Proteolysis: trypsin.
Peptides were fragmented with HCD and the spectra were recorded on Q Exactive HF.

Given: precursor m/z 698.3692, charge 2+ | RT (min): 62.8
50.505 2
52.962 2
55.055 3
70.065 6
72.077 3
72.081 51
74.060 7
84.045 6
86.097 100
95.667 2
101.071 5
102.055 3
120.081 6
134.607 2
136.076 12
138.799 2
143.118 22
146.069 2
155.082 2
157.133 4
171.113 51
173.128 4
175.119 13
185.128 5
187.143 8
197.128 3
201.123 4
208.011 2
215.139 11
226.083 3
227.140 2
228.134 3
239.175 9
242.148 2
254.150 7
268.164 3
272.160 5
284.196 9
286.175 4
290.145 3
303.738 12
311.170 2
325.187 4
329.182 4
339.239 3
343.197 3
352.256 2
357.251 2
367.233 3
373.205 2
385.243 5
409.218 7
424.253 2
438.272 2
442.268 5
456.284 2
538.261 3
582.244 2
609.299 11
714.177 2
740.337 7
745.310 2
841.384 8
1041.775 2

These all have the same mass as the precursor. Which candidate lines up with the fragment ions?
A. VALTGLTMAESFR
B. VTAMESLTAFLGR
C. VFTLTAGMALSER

Candidate A: VALTGLTMAESFR. Per candidate, the matched b and y ions number 10 for A, 3 for B and 1 for C.

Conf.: firm
Peak annotations: V immonium at 72.081 | T immonium at 74.060 | E-18 immonium at 84.045 | L/I immonium at 86.097 | E immonium at 102.055 | F immonium at 120.081 | a2 at 143.118 | int. AL-28 at 157.133 | b2 at 171.113 | y1 at 175.119 | int. AL at 185.128 | int. LT-28 at 187.143 | int. LT-18 at 197.128 | int. LT at 215.139 | int. LTG-18 at 254.150 | int. ALT-18 at 268.164 | int. LTG at 272.160 | b3 at 284.196 | int. ALT at 286.175 | int. ALTG at 343.197 | a4 at 357.251 | b4-18 at 367.233 | int. TGLT at 373.205 | b4 at 385.243 | y3 at 409.218 | b5-18 at 424.253 | b5 at 442.268 | y4 at 538.261 | y5 at 609.299 | y6 at 740.337 | y7 at 841.384